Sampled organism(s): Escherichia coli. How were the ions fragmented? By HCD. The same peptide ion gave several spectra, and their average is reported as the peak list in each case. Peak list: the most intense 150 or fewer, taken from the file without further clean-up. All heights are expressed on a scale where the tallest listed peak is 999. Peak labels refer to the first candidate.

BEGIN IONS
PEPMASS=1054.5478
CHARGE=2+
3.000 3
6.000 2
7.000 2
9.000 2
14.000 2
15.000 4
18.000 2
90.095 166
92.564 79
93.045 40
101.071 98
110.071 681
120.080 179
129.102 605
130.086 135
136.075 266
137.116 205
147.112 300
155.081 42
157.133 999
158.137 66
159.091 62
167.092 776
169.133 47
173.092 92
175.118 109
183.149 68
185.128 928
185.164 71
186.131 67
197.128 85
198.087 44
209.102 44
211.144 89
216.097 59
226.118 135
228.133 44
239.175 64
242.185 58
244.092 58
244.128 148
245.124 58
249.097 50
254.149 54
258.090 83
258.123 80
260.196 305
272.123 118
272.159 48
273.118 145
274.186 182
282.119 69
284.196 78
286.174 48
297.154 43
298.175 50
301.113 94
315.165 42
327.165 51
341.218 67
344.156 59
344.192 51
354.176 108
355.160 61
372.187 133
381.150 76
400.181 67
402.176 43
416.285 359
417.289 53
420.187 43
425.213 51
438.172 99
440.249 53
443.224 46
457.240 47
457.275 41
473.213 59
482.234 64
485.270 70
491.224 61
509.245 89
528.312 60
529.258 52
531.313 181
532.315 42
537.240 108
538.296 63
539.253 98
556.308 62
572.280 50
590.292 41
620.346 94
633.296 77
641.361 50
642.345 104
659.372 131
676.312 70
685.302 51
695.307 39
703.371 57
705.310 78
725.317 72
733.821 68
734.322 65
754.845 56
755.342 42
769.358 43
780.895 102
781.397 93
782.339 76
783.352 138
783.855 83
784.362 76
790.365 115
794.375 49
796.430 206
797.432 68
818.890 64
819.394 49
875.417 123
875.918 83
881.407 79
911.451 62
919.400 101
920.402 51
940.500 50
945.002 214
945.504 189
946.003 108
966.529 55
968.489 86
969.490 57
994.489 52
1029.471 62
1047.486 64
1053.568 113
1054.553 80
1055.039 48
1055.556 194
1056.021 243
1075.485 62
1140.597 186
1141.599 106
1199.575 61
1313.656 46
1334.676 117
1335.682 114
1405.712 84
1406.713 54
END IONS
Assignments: [(147.112, "y1"), (260.196, "y2"), (416.285, "y4"), (531.313, "y5"), (659.372, "y6"), (796.430, "y7"), (966.529, "y9"), (1140.597, "y11"), (1334.676, "y12"), (1405.712, "y13"), (185.128, "b2"), (284.196, "b3"), (341.218, "b4"), (485.270, "b6"), (556.308, "b7"), (703.371, "b8"), (968.489, "b10"), (1199.575, "b13"), (875.417, "b18^2"), (129.102, "y1-H2O"), (130.086, "y1-NH3"), (242.185, "y2-H2O"), (641.361, "y6-H2O"), (642.345, "y6-NH3"), (538.296, "b7-H2O"), (157.133, "a2"), (457.275, "a6"), (528.312, "a7"), (940.500, "a10"), (1054.553, "parent^2"), (198.087, "internal-SGA-H2O"), (216.097, "internal-SGA"), (226.118, "internal-VGS-H2O"), (244.092, "internal-QD"), (244.128, "internal-VGS"), (272.123, "internal-DGV"), (273.118, "internal-GSGA"), (282.119, "internal-H[+57.0215]S"), (301.113, "internal-QDG"), (381.150, "internal-HQD"), (400.181, "internal-QDGV"), (438.172, "internal-HQDG"), (101.071, "immonium Q"), (110.071, "immonium H"), (120.080, "immonium F"), (158.137, "a2 isotope"), (186.131, "b2 isotope"), (417.289, "y4 isotope"), (532.315, "y5 isotope"), (797.432, "y7 isotope"), (875.918, "b18^2 isotope"), (969.490, "b10 isotope"), (1055.039, "parent^2 isotope"), (1141.599, "y11 isotope"), (1335.682, "y12 isotope"), (1406.713, "y13 isotope")]
Putative peptide: AIVGSGAFAH[+57.0215]SSGIHQDGVLK
Certainty: 0.99
Modifications: carbamidomethylation on H10
Molecular formula: C92H146N28O29
Intensity explained: 53%
Cleavages seen: 17 of 20
Source protein: 2-isopropylmalate synthase (leuA, P09151)
Location: 286-306
Organism: Escherichia coli